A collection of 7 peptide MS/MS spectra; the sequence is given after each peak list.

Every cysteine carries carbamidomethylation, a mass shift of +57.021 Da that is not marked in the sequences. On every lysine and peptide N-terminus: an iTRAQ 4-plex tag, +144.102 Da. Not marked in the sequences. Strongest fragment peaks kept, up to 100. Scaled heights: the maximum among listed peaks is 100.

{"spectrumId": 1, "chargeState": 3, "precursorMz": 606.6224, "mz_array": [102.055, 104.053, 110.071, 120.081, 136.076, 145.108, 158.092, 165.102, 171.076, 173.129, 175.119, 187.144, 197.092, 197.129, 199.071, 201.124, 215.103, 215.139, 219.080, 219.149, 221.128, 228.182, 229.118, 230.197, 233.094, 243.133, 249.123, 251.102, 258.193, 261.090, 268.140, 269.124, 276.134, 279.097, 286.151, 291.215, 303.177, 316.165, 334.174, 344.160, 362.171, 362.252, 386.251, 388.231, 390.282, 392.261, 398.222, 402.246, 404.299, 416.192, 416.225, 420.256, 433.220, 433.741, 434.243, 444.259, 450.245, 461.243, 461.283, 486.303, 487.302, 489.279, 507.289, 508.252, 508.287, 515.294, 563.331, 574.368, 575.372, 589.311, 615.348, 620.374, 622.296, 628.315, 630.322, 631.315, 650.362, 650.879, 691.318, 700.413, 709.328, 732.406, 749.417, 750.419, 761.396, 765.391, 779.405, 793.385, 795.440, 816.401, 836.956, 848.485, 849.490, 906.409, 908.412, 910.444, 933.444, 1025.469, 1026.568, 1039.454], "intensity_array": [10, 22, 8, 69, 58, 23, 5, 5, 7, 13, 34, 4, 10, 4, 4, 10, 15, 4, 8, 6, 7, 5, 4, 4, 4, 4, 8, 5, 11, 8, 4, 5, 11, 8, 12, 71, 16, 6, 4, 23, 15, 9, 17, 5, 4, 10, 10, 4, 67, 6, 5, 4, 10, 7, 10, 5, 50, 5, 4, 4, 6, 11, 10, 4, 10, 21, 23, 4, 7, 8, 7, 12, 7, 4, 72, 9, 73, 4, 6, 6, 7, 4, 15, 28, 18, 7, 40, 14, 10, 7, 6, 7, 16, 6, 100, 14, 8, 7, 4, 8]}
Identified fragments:
102.055: imm. E
104.053: imm. M
120.081: imm. F
136.076: imm. Y
145.108: tag ion
158.092: y1-NH3
173.129: int. SL-CO
175.119: y1
201.124: int. SL
230.197: a1
233.094: int. ME-CO
251.102: int. DY-CO
258.193: b1
261.090: int. ME
276.134: int. FQ
279.097: int. DY
286.151: y2-NH3
303.177: y2
386.251: b2
433.220: y3-NH3
450.245: y3
487.302: a3
515.294: b3
563.331: y4
630.322: b4
650.362: y5
761.396: y6-H2O
765.391: a5
779.405: y6
793.385: b5
908.412: b6
910.444: y7
1025.469: y8
1039.454: b7
Peptide candidates:
- LQEDYDMESLFQR (confidence 0.99)
Monoisotopic mass: 1816.8423 Da | Bonds covered: 12 of 12 | Protein: Leukocyte elastase inhibitor (Serpinb9, O08797) | Species: Mus musculus

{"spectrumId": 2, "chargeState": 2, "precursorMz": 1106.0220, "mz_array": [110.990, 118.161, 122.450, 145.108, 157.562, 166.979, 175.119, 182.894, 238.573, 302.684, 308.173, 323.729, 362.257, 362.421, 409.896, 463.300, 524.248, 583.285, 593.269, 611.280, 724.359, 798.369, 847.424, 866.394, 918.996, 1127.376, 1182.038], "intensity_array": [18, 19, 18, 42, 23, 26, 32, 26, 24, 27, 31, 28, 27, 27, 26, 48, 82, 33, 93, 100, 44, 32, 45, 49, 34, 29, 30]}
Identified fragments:
145.108: tag ion
175.119: y1
308.173: b1
524.248: b3
583.285: a4
593.269: b4-H2O
611.280: b4
724.359: b5
798.369: y7
Peptide candidates:
- YSESLLCSSLESATYSNR (confidence 0.90)
Monoisotopic mass: 2210.0283 Da | Bonds covered: 6 of 17 | Protein: Mitochondrial import receptor subunit TOM34 (Tomm34, Q9CYG7) | Species: Mus musculus

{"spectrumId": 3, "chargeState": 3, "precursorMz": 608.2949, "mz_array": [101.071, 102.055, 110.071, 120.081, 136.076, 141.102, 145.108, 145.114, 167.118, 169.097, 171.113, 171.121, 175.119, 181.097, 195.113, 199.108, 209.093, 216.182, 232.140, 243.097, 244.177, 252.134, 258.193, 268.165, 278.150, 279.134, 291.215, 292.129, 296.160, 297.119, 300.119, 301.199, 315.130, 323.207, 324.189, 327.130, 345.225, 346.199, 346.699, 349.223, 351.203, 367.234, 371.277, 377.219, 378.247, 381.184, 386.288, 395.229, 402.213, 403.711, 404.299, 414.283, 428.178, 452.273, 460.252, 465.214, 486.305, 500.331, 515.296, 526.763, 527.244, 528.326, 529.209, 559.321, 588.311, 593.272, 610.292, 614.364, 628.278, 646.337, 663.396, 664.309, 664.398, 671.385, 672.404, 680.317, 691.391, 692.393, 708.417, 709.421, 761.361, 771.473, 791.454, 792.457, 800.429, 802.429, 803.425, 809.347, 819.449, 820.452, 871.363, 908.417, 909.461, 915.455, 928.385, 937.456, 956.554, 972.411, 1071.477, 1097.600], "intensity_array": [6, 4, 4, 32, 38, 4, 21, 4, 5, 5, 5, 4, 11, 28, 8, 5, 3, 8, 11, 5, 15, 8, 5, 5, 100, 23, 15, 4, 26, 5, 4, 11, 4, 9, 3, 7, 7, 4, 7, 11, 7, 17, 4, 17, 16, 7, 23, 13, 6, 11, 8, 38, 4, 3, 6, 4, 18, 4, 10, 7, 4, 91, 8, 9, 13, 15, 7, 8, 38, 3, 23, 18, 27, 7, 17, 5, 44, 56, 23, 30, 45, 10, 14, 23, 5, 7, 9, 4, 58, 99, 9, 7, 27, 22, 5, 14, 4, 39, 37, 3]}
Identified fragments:
101.071: imm. Q
102.055: imm. E
120.081: imm. F
145.108: tag ion
175.119: y1
258.193: b1
371.277: b2
381.184: y7^2
486.305: b3
593.272: y5
614.364: b4
664.309: y6
671.385: b5
761.361: y7
800.429: b6
915.455: b7
Peptide candidates:
- ILDQGEDFPASEMAR (confidence 0.90)
Monoisotopic mass: 1821.8689 Da | Bonds covered: 11 of 14 | Protein: Endoplasmic reticulum resident protein 29 (Erp29, P57759) | Species: Mus musculus

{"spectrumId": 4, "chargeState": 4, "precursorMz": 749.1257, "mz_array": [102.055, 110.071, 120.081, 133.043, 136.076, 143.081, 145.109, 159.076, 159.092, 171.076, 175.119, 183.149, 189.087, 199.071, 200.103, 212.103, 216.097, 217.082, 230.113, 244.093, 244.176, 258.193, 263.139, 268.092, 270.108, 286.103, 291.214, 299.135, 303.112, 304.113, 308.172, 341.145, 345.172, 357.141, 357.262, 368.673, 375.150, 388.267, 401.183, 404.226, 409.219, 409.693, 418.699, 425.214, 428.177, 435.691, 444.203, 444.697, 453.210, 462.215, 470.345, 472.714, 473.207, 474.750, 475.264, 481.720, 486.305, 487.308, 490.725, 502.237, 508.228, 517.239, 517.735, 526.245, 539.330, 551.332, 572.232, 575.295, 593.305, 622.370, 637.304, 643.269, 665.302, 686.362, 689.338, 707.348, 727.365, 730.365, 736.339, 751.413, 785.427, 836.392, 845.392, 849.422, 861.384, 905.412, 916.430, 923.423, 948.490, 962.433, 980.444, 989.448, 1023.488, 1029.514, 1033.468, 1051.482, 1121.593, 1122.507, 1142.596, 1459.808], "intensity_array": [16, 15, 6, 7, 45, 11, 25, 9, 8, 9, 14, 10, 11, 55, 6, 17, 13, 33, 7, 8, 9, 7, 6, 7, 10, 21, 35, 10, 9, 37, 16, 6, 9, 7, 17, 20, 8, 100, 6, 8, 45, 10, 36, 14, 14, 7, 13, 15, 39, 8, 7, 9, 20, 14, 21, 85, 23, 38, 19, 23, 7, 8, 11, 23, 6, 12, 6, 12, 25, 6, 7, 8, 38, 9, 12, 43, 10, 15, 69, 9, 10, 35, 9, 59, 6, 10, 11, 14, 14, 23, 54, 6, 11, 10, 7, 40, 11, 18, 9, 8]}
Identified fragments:
102.055: imm. E
110.071: imm. H
133.043: imm. C(cam)
136.076: imm. Y
145.109: tag ion
200.103: int. AAG
291.214: y1
303.112: int. AAC
388.267: y2
502.237: b4
551.332: y3
622.370: y4
637.304: a5
665.302: b5
736.339: b6
751.413: y5
849.422: b7
948.490: b8
Peptide candidates:
- DGGQYALVAACAAGGQGHAMIVEAYPK (confidence 0.90)
Monoisotopic mass: 2992.4779 Da | Bonds covered: 10 of 26 | Protein: Trifunctional enzyme subunit beta, mitochondrial (Hadhb, Q99JY0) | Species: Mus musculus

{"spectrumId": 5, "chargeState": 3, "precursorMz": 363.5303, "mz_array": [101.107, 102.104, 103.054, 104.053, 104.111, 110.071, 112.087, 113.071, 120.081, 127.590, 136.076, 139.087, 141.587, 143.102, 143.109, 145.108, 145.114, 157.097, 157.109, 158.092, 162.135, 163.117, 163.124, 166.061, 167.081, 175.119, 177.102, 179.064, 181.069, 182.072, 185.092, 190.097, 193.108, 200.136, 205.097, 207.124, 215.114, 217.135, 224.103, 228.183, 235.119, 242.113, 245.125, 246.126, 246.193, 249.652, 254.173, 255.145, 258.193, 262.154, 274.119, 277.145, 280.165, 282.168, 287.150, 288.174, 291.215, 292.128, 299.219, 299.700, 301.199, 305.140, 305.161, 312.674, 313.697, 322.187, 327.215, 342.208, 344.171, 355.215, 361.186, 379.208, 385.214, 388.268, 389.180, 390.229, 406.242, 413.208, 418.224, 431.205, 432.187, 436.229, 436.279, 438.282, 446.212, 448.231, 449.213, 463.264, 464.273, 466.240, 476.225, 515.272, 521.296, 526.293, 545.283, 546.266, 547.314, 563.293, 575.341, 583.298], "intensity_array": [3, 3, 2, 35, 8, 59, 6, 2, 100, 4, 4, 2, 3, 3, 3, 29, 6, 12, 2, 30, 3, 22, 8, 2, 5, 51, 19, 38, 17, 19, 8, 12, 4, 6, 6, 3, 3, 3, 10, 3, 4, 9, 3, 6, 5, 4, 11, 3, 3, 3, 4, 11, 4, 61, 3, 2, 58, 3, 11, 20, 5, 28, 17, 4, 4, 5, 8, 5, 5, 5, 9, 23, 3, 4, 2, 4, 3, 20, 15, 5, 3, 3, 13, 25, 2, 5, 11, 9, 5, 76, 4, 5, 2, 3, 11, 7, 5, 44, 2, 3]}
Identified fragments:
104.053: imm. M
110.071: imm. H
112.087: imm. R-NH3
120.081: imm. F
141.587: b1^2
145.108: tag ion
157.097: int. PS-CO
157.109: y1-H2O
158.092: y1-NH3
167.081: int. PS-H2O
175.119: y1
177.102: int. GF-CO
185.092: int. PS
205.097: int. GF
224.103: int. PSG-H2O
242.113: int. PSG
254.173: a1
274.119: int. SGF-H2O
282.168: b1
292.128: int. SGF
305.161: y2-NH3
322.187: y2
379.208: y3
385.214: a2
389.180: int. PSGF
413.208: b2
448.231: y4-H2O
449.213: y4-NH3
466.240: y4
526.293: b3
545.283: y5-H2O
546.266: y5-NH3
563.293: y5
Peptide candidates:
- HMLPSGFR (confidence 0.99)
Monoisotopic mass: 1087.5719 Da | Bonds covered: 7 of 7 | Protein: Large ribosomal subunit protein eL32 (Rpl32, P62911) | Species: Mus musculus

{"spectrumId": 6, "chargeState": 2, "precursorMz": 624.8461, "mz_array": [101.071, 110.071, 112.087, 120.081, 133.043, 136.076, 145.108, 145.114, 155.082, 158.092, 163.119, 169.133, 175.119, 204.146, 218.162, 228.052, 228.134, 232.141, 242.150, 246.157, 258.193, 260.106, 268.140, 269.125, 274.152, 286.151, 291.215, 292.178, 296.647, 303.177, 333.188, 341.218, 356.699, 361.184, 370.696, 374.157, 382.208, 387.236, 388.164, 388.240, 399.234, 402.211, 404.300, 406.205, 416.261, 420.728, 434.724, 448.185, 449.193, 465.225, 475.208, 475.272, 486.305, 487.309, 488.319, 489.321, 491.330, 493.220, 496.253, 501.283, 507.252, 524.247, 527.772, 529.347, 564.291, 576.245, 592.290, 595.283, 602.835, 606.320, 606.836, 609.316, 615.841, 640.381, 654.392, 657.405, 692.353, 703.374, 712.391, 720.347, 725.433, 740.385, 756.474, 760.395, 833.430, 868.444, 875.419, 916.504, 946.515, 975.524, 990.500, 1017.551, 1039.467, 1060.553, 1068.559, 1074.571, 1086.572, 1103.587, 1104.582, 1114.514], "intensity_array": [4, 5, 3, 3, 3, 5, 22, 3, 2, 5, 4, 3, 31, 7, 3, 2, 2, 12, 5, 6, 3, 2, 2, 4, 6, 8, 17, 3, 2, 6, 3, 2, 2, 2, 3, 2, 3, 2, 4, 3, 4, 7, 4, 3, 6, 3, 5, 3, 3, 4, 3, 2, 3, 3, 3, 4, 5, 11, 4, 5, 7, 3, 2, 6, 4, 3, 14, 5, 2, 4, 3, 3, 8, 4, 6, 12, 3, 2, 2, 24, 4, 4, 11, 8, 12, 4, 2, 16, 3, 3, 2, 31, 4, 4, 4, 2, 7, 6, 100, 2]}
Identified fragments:
101.071: imm. Q
112.087: imm. R-NH3
133.043: imm. C(cam)
145.108: tag ion
158.092: y1-NH3
175.119: y1
204.146: a1
232.141: b1
286.151: y2-NH3
303.177: y2
333.188: b2
341.218: int. VQL
388.164: int. CVQ
399.234: y3-NH3
416.261: y3
465.225: a3
475.208: b3-H2O
493.220: b3
529.347: y4
564.291: a4
592.290: b4
615.841: precursor-H2O^2
640.381: y5-NH3
657.405: y5
692.353: a5
720.347: b5
756.474: y6
833.430: b6
916.504: y7
946.515: b7
1017.551: y8
1074.571: b8
Peptide candidates:
- STCVQLLQR (confidence 0.99)
Monoisotopic mass: 1247.6778 Da | Bonds covered: 8 of 8 | Protein: ATP-binding cassette sub-family B member 5 (Abcb5, B5X0E4) | Species: Mus musculus

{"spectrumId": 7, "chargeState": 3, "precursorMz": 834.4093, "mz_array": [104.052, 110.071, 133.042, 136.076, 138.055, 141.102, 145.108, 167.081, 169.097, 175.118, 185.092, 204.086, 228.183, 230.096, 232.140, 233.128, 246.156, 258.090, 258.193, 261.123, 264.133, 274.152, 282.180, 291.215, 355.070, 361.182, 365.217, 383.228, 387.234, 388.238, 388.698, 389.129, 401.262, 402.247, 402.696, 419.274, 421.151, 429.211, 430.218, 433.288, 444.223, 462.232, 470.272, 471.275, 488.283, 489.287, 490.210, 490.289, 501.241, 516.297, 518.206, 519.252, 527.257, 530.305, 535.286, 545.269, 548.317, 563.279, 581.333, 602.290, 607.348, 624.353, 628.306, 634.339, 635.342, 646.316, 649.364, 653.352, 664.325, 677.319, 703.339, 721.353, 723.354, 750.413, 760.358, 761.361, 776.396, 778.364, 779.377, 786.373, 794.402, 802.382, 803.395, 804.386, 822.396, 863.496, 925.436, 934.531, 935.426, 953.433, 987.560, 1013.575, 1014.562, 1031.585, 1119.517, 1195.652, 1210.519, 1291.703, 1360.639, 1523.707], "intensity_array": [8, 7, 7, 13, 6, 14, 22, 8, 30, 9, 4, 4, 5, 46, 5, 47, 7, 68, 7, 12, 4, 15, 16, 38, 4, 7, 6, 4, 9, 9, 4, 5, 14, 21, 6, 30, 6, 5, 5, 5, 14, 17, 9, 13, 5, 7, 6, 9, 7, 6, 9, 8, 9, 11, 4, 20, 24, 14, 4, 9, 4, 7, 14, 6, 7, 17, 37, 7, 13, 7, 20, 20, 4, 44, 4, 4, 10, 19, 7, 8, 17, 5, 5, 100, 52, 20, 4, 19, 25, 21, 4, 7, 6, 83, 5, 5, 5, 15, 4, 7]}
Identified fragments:
104.052: imm. M
133.042: imm. C(cam)
136.076: imm. Y
141.102: int. PA-CO
145.108: tag ion
169.097: int. PA
230.096: int. PC-CO
233.128: int. PY-CO
246.156: a1
258.090: int. PC
261.123: int. PY
274.152: b1
282.180: int. PAL
291.215: y1
361.182: b2
383.228: int. PALT
389.129: int. MPC
401.262: y2-H2O
402.247: y2-NH3
419.274: y2
421.151: int. CPY
429.211: int. PYPA
444.223: b3-H2O
462.232: b3
516.297: y8^2
518.206: int. PCPY
530.305: y3-H2O
535.286: a4
545.269: b4-H2O
548.317: y3
563.279: b4
646.316: b5-H2O
649.364: y4
664.325: b5
703.339: b6-H2O
721.353: b6
750.413: y5
794.402: a7
804.386: b7-H2O
822.396: b7
863.496: y6
925.436: a8
934.531: y7
935.426: b8-H2O
953.433: b8
1013.575: y8-H2O
1014.562: y8-NH3
1031.585: y8
1210.519: b10
1291.703: y10
Peptide candidates:
- ESTTTGTMPCPYPALTTEQK (confidence 0.99)
Monoisotopic mass: 2500.2069 Da | Bonds covered: 17 of 19 | Protein: Fructose-bisphosphate aldolase (Aldoart1, A6ZI46) | Species: Mus musculus

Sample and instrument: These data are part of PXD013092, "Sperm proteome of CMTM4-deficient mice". Species sampled: Mus musculus. Sample details: material: sperm; itraq mix: Cmtm4 knockout and wild type. Digestion protease: trypsin. Source instrument: Q Exactive.